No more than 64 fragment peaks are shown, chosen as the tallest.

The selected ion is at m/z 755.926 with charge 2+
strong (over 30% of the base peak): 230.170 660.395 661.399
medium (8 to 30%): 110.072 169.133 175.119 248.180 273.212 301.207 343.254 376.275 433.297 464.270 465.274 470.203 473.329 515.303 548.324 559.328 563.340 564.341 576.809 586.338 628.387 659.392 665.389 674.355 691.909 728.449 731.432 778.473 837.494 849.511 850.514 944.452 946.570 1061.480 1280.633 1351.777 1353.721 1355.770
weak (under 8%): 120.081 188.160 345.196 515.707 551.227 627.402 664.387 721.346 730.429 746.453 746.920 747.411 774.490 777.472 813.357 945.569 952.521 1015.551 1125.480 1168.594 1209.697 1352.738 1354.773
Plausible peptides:
- (tmt)-LTDDELVHIAR, very likely
Backbone bonds with an ion: 6 of 10
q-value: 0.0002
Stretches of unproven order: T2-D3, E5-V7, I9-A10
Fragment assignments: y1 = 175.119, y7 = 837.494, y8 = 952.521, y10 = 1168.594, b1 = 343.254, b3 = 559.328, b4 = 674.355, b7 = 1015.551, b8²⁺ = 576.809, precursor-H2O²⁺ = 746.920, precursor-NH3²⁺ = 747.411, imm H = 110.072, cleaved tag = 230.170

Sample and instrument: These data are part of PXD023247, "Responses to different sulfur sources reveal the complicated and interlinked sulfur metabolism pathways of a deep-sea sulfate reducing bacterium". The sample derives from Oceanidesulfovibrio marinus. Sample conditions: run type: fraction series; strain: CS1; material: cells. For digestion, trypsin was used. For these measurements the instrument was Q Exactive Plus and fragmentation was done by HCD.